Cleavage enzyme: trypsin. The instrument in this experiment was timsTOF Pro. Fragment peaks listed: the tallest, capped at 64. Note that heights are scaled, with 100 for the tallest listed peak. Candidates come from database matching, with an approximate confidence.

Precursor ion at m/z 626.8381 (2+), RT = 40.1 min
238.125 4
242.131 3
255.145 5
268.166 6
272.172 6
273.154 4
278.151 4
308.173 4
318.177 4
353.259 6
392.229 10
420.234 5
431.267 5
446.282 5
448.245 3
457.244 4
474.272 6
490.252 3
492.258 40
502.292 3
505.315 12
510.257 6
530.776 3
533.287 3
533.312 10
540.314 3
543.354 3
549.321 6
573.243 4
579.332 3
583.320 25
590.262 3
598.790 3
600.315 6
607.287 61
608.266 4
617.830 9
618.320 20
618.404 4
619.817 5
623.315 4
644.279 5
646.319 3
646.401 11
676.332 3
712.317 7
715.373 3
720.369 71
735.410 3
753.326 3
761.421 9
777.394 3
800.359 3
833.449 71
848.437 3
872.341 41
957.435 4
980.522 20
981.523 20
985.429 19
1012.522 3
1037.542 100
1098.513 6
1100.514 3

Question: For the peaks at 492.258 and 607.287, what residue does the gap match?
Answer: The spacing comes out at 115.029. That corresponds to aspartate (D), residue mass 115.027.

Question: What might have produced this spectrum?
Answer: SKGFLIDGYPR
Probability: 0.99

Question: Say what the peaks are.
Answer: [(255.145, "b3-H2O"), (272.172, "y2"), (273.154, "b3"), (431.267, "GFLI internal"), (492.258, "y4"), (505.315, "a5"), (530.776, "b10-H2O 2+"), (533.312, "b5"), (583.320, "y10 2+"), (590.262, "y5-NH3"), (607.287, "y5"), (617.830, "p-H2O 2+"), (618.320, "p-NH3 2+"), (646.401, "b6"), (720.369, "y6"), (761.421, "b7"), (833.449, "y7"), (980.522, "y8"), (981.523, "b9"), (1037.542, "y9")]

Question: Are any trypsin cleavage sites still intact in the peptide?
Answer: Cleavage did not occur after K2; the total is 1.

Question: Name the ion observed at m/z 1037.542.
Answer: That peak, m/z 1037.542, is y9: the last 9 residues (GFLIDGYPR), charge 1+.

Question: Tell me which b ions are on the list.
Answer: b3, b5, b6, b7 and b9.

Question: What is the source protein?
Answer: adenylate kinase (XAT740_LOCUS35678, A0A815MU94, Adineta ricciae), residues 867 to 877; the same sequence is also encoded elsewhere (other genes: 14).